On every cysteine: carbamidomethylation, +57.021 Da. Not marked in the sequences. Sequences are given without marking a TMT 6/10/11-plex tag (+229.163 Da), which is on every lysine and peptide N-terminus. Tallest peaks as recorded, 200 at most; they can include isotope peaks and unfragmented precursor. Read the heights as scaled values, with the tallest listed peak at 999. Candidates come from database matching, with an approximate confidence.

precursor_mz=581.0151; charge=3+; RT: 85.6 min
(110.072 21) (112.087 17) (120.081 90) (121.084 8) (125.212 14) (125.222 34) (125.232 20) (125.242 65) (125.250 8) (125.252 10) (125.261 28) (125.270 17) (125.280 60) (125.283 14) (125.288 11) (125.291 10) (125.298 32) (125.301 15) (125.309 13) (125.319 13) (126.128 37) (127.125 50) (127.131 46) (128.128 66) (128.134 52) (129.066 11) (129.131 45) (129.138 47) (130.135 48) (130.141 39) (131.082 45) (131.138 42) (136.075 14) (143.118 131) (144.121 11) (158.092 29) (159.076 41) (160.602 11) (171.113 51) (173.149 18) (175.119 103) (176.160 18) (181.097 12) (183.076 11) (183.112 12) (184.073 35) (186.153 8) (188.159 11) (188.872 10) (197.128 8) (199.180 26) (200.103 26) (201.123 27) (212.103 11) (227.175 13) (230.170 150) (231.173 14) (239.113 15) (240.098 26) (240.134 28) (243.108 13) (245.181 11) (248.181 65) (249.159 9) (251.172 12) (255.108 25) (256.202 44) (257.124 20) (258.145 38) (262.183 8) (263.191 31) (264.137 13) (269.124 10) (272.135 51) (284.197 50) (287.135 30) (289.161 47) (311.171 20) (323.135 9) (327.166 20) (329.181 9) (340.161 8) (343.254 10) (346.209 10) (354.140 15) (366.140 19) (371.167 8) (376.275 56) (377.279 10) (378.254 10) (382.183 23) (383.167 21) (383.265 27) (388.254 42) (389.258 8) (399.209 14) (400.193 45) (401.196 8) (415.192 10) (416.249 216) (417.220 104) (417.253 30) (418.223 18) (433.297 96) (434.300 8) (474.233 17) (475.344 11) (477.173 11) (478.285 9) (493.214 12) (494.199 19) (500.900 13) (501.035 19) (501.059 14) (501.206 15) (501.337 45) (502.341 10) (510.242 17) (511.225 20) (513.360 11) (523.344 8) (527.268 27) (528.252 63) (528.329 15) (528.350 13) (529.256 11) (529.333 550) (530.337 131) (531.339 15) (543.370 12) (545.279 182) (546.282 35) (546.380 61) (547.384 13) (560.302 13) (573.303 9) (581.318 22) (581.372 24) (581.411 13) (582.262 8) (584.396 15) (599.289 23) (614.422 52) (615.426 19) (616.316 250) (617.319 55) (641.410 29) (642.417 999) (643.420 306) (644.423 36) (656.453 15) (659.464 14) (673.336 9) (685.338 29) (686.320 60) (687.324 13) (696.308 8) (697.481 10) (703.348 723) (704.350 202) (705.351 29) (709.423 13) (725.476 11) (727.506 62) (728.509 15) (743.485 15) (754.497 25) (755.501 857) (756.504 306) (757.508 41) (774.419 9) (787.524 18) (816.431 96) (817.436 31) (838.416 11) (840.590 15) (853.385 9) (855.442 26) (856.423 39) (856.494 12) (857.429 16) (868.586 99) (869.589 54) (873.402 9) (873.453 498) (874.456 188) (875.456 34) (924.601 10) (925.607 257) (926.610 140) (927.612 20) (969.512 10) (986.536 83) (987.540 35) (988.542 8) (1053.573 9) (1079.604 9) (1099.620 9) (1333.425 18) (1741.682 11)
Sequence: WLLLIGISAQQNR
Conf.: almost certain, 99%
Alternative assignments: -
Modifications: only the fixed ones
Chemical formula: C77[13C]4H134N21[15N]O20
Share of listed intensity explained: 82%
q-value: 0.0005
Residues whose order the peaks leave open: none
Fragment ions: 642.417 b3, 755.501 b4, 703.348 y6, 529.333 b2, 873.453 y8, 643.420 b3 isotope, 756.504 b4 isotope, 925.607 b6, 616.316 y5, 416.249 b1, 704.350 y6 isotope, 874.456 y8 isotope, 545.279 y4, 230.170 cleaved tag, 926.610 b6 isotope, 143.118 internal-IG-CO, 530.337 b2 isotope, 417.220 y3, 175.119 y1, 868.586 b5, 816.431 y7, 986.536 y9, 128.128 reporter, 528.252 y4-NH3, 727.506 a4, 686.320 y6-NH3, 617.319 y5 isotope, 869.589 b5 isotope, 614.422 a3, 128.134 reporter, 171.113 internal-IG, 272.135 y2-NH3, 284.197 internal-LIG, 127.125 reporter, 130.135 reporter, 289.161 y2, 129.138 reporter, 127.131 reporter, 131.082 internal-SA-CO, 400.193 y3-NH3, 501.337 a2, 129.131 reporter, 131.138 reporter, 388.254 a1, 159.076 internal-SA, 757.508 b4 2nd isotope, 856.423 y8-NH3, 130.141 reporter, 258.145 internal-GIS, 126.128 reporter, 644.423 b3 2nd isotope, 987.540 y9 isotope, 546.282 y4 isotope, 875.456 y8 2nd isotope, 817.436 y7 isotope, 417.253 b1 isotope, 287.135 internal-SAQ, 705.351 y6 2nd isotope, 685.338 y6-H2O, 158.092 y1-NH3, 240.134 internal-GIS-H2O, 201.123 internal-IS, 527.268 y4-H2O, 200.103 internal-AQ, 855.442 y8-H2O, 199.180 internal-LL-CO, 599.289 y5-NH3, 257.124 internal-QQ, 927.612 b6 2nd isotope, 615.426 a3 isotope, 418.223 y3 isotope, 112.087 immonium R-NH3, 857.429 y8-NH3 isotope, 728.509 a4 isotope, 531.339 b2 2nd isotope, 840.590 a5, 231.173 cleaved tag isotope, 399.209 y3-H2O, 227.175 internal-LL, 687.324 y6-NH3 isotope, 243.108 internal-QN, 183.112 internal-IS-H2O, 144.121 internal-IG-CO isotope, 529.256 y4-NH3 isotope, 269.124 internal-SAQ-H2O, 502.341 a2 isotope, 969.512 y9-NH3, 415.192 internal-SAQQ, 329.181 internal-GISA, 1099.620 y10, 371.167 internal-QQN, 389.258 a1 isotope, 401.196 y3-NH3 isotope, 988.542 y9 2nd isotope

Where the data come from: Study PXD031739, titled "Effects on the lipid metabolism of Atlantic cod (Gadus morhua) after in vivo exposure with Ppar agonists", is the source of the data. The sample was obtained from Gadus morhua. Juvenile male Atlantic cod were injected with the Ppar agonists WY-14,643 or GW501516 at low and high dose, or with solvent control. Liver proteomics with TMT 10-plex labelling was used to study effects on lipid metabolism. Conditions of this sample: material: liver. Proteins were subjected to digestion with trypsin. Spectra were acquired by HCD fragmentation; the instrument was Q Exactive.